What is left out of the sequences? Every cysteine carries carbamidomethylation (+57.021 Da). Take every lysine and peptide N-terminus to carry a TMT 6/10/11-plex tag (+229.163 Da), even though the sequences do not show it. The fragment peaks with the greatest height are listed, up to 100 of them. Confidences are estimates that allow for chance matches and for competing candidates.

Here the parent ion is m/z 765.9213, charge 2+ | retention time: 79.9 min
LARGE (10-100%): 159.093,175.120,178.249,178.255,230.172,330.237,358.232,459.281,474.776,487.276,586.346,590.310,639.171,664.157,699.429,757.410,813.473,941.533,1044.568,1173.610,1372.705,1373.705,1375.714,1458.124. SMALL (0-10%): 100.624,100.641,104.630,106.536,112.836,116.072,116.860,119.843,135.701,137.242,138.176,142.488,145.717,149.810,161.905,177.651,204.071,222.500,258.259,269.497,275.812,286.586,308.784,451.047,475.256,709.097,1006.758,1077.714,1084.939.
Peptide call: QEVLNQWATGR
ID confidence: 99%
Other possibilities: nothing close
Molecular formula: C64[13C]4H108N19[15N]O20 | Calculated monoisotopic mass: 1529.8153 Da | Cleavages seen: 7 of 10 | Protein: Glutamate mutase epsilon subunit (glmE, Q24SG9) | Protein positions: 18-28 | Protein's organism: Desulfitobacterium hafniense | Order taken from the database: W7-G10
Annotated peaks: y1 +R (175.120) | y5 (590.310) | y9 (1044.568) | y10 +E (1173.610) | b1 +Q (358.232) | b2 +E (487.276) | b3 +V (586.346) | b4 +L (699.429) | b5 +N (813.473) | b6 +Q (941.533) | a1 (330.237) | a2 (459.281) | parent-NH3^2 (757.410) | Imm-W (159.093) | whole tag (230.172)

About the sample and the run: Source species: Desulfitobacterium hafniense DCB-2. The sample: strain: DCB-2; material: cells; extract: OFF-Gel peptide fraction; fraction: 08. enzyme=trypsin. Precursors were fragmented using HCD; instrument: Orbitrap Fusion Lumos.